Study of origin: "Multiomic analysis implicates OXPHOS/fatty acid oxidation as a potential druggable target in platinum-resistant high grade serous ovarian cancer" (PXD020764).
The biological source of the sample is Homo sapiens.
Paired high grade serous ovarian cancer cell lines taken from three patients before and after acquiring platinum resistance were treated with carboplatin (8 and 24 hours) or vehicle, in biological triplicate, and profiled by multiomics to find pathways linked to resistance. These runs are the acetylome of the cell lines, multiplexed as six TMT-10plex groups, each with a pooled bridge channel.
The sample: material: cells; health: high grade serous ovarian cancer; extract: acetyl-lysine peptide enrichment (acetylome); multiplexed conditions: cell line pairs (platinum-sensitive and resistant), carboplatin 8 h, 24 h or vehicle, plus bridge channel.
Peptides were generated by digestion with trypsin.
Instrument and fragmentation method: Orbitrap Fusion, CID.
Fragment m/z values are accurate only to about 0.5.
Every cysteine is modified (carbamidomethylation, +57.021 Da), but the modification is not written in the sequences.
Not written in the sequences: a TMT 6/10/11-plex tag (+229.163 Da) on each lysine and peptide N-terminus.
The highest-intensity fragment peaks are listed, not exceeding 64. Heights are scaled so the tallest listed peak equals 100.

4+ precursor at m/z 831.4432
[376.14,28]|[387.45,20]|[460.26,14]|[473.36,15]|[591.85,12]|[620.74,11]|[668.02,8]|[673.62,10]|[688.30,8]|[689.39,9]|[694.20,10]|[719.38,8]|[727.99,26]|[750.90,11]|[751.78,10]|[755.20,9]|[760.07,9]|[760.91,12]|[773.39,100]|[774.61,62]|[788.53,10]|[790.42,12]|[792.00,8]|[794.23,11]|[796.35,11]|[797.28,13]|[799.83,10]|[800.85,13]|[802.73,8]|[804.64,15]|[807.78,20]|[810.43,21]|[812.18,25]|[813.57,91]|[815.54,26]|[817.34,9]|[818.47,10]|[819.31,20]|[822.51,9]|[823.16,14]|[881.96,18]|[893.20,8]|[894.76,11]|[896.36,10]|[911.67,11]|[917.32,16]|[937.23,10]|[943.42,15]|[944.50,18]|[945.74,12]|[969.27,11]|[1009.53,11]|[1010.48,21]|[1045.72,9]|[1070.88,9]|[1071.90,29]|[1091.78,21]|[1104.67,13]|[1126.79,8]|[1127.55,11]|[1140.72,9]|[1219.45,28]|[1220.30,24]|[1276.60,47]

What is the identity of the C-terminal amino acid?
K = lysine.

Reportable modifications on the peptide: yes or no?
The answer is no.

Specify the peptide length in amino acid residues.
Length: 24 residues.

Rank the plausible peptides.
SVQFLIQHGFNFNQQYAQGIPYHK (secure, 99%)

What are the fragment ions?
y1	376.14
b8²⁺	591.85
b11²⁺	750.90
y4	773.39
b6	917.32
y6	943.42
y14²⁺	969.27
b15²⁺	1009.53
b7	1045.72
y16²⁺	1070.88
b17²⁺	1126.79

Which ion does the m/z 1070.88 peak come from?
At m/z 1070.88: y16²⁺, corresponding to the last 16 residues (GFNFNQQYAQGIPYHK), charge 2+.

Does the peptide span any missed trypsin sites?
None.